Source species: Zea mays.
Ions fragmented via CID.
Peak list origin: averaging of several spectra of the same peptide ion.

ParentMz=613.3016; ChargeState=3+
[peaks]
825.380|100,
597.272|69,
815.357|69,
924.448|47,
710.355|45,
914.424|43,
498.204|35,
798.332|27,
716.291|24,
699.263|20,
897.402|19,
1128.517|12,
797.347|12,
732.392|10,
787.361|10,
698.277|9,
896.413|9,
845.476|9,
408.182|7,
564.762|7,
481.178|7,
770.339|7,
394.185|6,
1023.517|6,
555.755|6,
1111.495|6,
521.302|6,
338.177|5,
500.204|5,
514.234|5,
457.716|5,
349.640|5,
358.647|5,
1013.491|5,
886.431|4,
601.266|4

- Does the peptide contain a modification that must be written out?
  Yes. Mods: carbamidomethylation on C13.

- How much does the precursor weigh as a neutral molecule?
  It comes to 1836.883 Da, via (m/z − 1.00728) × 3.

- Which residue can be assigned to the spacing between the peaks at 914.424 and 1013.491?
  Gap 99.067: valine (V), residue mass 99.068.

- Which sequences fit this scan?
  QTFHSDVVVDIVC[Carbamidomethyl]YR [almost certain]

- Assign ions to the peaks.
  338.177 is y2 | 349.640 is b6-H2O^2+ | 358.647 is b6^2+ | 408.182 is b7^2+ | 457.716 is b8^2+ | 481.178 is y3-NH3 | 498.204 is y3 | 514.234 is b4 | 555.755 is b10-H2O^2+ | 564.762 is b10^2+ | 597.272 is y4 | 601.266 is b5 | 698.277 is b6-H2O | 699.263 is b6-NH3 | 710.355 is y5 | 716.291 is b6 | 787.361 is a7 | 797.347 is b7-H2O | 798.332 is b7-NH3 | 815.357 is b7 | 825.380 is y6 | 886.431 is a8 | 896.413 is b8-H2O | 897.402 is b8-NH3 | 914.424 is b8 | 924.448 is y7 | 1013.491 is b9 | 1023.517 is y8 | 1111.495 is b10-NH3 | 1128.517 is b10

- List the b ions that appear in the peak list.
  b4, b5, b6, b7, b8, b9 and b10.